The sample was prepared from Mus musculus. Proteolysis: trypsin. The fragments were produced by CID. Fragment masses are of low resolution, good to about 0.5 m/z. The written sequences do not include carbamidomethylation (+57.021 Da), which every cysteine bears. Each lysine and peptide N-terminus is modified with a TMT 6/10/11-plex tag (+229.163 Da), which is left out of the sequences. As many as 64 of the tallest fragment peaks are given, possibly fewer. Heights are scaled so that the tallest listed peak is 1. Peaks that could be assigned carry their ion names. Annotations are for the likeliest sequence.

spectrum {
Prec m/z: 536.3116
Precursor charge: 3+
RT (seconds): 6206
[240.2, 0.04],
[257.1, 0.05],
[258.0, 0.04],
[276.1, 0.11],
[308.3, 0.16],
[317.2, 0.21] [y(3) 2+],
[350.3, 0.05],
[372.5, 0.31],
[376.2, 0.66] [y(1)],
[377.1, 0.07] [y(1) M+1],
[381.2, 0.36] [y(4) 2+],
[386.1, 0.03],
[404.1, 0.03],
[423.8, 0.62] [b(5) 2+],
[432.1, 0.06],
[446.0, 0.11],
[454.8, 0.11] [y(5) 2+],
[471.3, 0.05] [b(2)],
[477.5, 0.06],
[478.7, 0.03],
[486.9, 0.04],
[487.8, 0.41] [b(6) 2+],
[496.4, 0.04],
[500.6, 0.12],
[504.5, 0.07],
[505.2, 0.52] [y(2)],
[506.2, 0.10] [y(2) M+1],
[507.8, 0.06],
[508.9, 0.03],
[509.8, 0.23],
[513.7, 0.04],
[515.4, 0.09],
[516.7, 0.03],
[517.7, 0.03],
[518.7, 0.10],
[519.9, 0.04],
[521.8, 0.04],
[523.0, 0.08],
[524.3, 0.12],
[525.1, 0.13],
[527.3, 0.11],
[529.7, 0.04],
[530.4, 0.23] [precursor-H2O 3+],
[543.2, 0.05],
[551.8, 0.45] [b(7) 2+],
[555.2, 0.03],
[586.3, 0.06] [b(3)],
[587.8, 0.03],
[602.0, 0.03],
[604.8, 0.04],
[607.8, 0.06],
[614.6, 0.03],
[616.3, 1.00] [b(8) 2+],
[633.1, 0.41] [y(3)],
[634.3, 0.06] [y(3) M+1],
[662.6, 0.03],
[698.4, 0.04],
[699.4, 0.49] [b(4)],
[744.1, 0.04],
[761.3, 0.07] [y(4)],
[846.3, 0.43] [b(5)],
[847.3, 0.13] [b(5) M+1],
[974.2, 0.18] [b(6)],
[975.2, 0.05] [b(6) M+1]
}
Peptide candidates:
1. LQDLFQQEK (prob. 0.99)
Mods: only the fixed ones
Formula: C67[13C]8H121N15[15N]2O21
Theoretical neutral mass: 1605.9132 Da
Precursor mass error: -0.1 ppm
Matched intensity: 70%
Bond coverage: 7 of 8
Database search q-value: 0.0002
Protein match: 1-phosphatidylinositol 3-phosphate 5-kinase (Pikfyve, Q9Z1T6)
Residues: 1507-1515
Protein's organism: Mus musculus
Measured neutral mass: 1605.913 Da